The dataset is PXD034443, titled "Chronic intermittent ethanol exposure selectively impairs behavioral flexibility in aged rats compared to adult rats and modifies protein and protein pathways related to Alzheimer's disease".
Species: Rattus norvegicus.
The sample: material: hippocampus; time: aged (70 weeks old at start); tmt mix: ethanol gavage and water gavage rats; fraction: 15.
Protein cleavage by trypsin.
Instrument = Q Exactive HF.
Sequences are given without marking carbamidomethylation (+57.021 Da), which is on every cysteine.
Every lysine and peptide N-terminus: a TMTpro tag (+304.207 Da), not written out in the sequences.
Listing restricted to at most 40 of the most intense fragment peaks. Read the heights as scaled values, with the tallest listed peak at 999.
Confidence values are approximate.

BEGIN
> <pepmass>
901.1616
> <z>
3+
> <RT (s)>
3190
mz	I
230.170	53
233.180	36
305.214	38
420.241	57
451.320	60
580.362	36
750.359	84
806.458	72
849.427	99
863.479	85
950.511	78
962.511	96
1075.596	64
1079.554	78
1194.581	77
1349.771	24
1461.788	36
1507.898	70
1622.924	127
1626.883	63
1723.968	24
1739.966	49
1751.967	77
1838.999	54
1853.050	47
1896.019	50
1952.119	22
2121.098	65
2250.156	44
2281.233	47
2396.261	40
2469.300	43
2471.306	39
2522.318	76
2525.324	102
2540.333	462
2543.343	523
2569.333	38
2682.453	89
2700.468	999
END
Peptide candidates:
#1 DSNEVLLKDESGPEEK, probability 99%
Modified residues: only the fixed ones; Precursor error: -0.4 ppm; Share of listed intensity explained: 36%; Backbone bonds with an ion: 12 of 15; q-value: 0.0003; Species: Rattus norvegicus; Measured neutral mass: 2700.463 Da
Annotation: y1 (451.32); y2 (580.36); y4 (806.46); y5 (863.48); y6 (950.51); y7 (1079.55); y8 (1194.58); y9 (1626.88); y10 (1739.97); y11 (1853.05); y12 (1952.12); b1 (420.24); b4 (750.36); b5 (849.43); b6 (962.51); b7 (1075.60); b8 (1507.90); b9 (1622.92); b10 (1751.97); b11 (1839.00); b12 (1896.02); a10 (1723.97); cleaved tag (305.21)